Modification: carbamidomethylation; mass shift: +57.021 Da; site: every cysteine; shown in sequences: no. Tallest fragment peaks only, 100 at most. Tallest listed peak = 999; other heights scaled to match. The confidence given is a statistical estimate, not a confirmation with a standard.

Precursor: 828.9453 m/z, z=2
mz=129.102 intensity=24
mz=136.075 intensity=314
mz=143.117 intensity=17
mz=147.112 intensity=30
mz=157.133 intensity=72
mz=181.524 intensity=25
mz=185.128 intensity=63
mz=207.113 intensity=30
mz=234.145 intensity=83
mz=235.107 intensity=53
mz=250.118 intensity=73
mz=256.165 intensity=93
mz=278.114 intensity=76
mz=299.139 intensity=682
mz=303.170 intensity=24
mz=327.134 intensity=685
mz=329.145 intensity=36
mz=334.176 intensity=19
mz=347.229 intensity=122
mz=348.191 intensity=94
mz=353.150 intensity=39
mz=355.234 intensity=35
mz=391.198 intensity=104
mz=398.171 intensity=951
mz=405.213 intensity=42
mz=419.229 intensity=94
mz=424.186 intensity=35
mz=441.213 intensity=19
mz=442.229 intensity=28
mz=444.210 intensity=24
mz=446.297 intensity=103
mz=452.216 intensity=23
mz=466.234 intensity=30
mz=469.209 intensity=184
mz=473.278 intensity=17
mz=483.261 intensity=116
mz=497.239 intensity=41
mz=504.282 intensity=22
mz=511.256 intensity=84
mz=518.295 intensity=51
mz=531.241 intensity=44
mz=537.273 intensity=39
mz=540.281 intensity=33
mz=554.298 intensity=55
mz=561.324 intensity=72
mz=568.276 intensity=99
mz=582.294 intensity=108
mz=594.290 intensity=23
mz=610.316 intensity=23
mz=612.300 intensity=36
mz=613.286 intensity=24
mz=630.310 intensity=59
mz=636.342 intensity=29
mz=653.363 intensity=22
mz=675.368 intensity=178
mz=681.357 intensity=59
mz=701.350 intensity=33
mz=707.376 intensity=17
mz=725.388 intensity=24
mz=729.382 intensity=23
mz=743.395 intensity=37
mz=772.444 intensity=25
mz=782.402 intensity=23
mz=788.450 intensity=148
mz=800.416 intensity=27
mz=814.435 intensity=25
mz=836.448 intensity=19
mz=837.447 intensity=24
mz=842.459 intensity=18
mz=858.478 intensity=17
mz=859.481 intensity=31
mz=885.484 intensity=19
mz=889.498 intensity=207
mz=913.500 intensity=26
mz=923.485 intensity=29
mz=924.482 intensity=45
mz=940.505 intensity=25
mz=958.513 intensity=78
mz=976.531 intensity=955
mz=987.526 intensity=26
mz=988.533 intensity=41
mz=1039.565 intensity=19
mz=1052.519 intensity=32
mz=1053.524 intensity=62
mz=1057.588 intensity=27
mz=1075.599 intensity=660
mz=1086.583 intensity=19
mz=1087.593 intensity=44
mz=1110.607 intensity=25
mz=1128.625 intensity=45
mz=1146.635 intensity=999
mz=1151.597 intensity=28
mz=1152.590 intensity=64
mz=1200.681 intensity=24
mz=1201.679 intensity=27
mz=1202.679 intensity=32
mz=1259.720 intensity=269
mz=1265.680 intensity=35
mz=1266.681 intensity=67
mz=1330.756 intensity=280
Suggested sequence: YYAIAVSTLNDVLSK - confident, 99%
Mods: none
Calculated monoisotopic mass: 1655.8770 Da
Share of listed intensity explained: 78%
Bonds covered: 13 of 14
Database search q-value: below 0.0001
Source protein: 16 kDa subunit of oxygen evolving system of photosystem II (psbQ, Q7Y1T5)
Location: 218-232
Observed mass: 1655.876 Da
Explained peaks: 147.11 [y1] | 234.15 [y2] | 347.23 [y3] | 446.30 [y4] | 561.32 [y5] | 675.37 [y6] | 788.45 [y7] | 889.50 [y8] | 976.53 [y9] | 1075.60 [y10] | 1146.64 [y11] | 1259.72 [y12] | 1330.76 [y13] | 327.13 [b2] | 398.17 [b3] | 511.26 [b4] | 582.29 [b5] | 681.36 [b6] | 129.10 [y1-H2O] | 958.51 [y9-H2O] | 1057.59 [y10-H2O] | 1128.63 [y11-H2O] | 299.14 [a2] | 483.26 [a4] | 554.30 [a5] | 653.36 [a6] | 157.13 [int. AI-CO] | 185.13 [int. AI] | 207.11 [int. YA-CO] | 235.11 [int. YA] | 256.17 [int. AIA] | 329.15 [int. NDV] | 348.19 [int. YAI] | 355.23 [int. AIAV] | 419.23 [int. YAIA] | 442.23 [int. LNDV] | 444.21 [int. TLND] | 136.08 [immonium Y]

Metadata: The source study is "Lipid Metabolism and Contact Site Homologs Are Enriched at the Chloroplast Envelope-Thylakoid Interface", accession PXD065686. The sample is from Lathyrus oleraceus. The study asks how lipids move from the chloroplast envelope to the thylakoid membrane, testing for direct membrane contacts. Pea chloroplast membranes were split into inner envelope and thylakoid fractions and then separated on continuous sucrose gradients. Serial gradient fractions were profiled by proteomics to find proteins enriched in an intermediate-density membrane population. Sample conditions: material: chloroplast membrane fraction; extract: sucrose gradient membrane fraction, in-gel tryptic digest. Enzymatic digestion was performed using trypsin. The mass spectrometer used for acquisition was Orbitrap Eclipse.